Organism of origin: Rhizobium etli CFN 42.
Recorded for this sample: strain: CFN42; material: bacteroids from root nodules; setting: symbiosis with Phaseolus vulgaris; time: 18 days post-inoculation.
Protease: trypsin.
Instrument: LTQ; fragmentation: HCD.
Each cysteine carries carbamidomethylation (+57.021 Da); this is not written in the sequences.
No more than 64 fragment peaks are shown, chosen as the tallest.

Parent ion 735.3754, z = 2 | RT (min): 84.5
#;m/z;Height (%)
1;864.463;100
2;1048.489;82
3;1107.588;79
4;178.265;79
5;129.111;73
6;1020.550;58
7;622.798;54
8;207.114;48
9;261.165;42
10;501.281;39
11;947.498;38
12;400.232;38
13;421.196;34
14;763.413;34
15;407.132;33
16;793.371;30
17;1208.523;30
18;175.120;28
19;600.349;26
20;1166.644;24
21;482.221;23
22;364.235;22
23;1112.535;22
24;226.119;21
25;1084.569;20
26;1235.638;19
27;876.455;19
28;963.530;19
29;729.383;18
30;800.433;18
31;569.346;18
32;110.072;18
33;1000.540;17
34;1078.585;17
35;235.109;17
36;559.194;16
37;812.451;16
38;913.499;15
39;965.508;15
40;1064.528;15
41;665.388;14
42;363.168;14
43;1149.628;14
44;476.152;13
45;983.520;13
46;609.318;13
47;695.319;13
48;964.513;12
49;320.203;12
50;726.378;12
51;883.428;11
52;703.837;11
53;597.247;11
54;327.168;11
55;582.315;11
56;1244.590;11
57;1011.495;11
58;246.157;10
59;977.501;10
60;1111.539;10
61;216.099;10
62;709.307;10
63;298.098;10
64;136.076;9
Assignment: SFQSGVTYVTPQR [0.99]
Modifications: none
Formula: C65H100N18O21
Backbone bonds with an ion: 10 of 12
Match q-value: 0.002
Protein: Probable outer membrane protein (RHE_CH01812, Q2K981)
Organism: Rhizobium etli
Neutral mass: 1468.736 Da
Cleavage: one end was not made by the enzyme
Peak identities: 175.120 y1, 400.232 y3, 501.281 y4, 600.349 y5, 763.413 y6, 864.463 y7, 963.530 y8, 1020.550 y9, 1107.588 y10, 1235.638 y11, 235.109 b2, 363.168 b3, 609.318 y11-H2O^2+, 207.114 a2, 726.378 prec-H2O^2+, 327.168 int TPQ, 136.076 imm(Y)